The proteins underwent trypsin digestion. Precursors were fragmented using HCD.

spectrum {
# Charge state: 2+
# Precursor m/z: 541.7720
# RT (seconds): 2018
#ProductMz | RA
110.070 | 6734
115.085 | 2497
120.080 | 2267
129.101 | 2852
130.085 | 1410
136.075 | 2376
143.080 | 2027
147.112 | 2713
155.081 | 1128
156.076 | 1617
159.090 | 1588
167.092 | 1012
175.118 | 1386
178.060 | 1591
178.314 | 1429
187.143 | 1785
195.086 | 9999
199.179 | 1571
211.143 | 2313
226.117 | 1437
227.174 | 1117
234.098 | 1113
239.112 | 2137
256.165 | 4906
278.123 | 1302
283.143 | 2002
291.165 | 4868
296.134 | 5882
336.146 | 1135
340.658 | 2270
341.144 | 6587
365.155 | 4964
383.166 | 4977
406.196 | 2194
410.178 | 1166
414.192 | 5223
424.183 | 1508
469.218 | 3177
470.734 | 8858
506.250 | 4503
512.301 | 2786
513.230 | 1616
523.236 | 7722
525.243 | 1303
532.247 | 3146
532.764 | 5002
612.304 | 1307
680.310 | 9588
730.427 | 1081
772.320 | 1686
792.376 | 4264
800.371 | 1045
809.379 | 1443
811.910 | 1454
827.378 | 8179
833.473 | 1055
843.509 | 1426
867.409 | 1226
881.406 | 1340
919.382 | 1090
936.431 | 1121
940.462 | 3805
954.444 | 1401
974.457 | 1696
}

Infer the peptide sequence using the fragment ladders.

With m/z 541.7720 and charge 2+, the precursor has a neutral mass of 1081.529 Da.

The y series is read from the C-terminus and starts from water plus a proton (19.018):
y1 147.112: +128.094 = K
y3 291.165: +144.053 = a gap, perhaps G + S
y4 406.196: +115.031 = D
y6 680.310: +274.114 = a gap consistent with H + H
y7 827.378: +147.068 = F
y8 940.462: +113.084 = L/I
From the final y ion to the full peptide (MH+): 142.07 = a gap consistent with A + A

Beginning at a proton (1.007), read the b ions from the N-terminus:
b2 143.080: +142.073 = a gap consistent with A + A
b3 256.165: +113.085 = L/I
b(n) 792.376: +536.211 = a stretch of undetermined residues
b(n) 936.431: +144.055 = a gap, perhaps G + S
Mass difference, last b ion to MH+ minus H2O: 128.10 = K

Sequence with mass gaps: [gap 142.073]LF[gap 274.114]D[gap 144.055]K. Leu and Ile weigh the same, so both are written L.

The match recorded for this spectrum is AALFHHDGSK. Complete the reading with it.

- AA: calculated 142.074, observed 142.073
- HH: calculated 274.118, observed 274.114
- GS: calculated 144.053, observed 144.055
Total: 1081.530 Da calculated, 1081.529 Da from the precursor.

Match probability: 99%
Identified fragments:
147.11 → y1
291.17 → y3
406.20 → y4
680.31 → y6
340.66 → y6 2+
827.38 → y7
414.19 → y7 2+
940.46 → y8
470.73 → y8 2+
506.25 → y9 2+
143.08 → b2
256.17 → b3
792.38 → b7
936.43 → b9
129.10 → y1-H2O
130.09 → y1-NH3
525.24 → y5-H2O
115.09 → a2
532.76 → parent-H2O 2+
110.07 → immonium H
120.08 → immonium F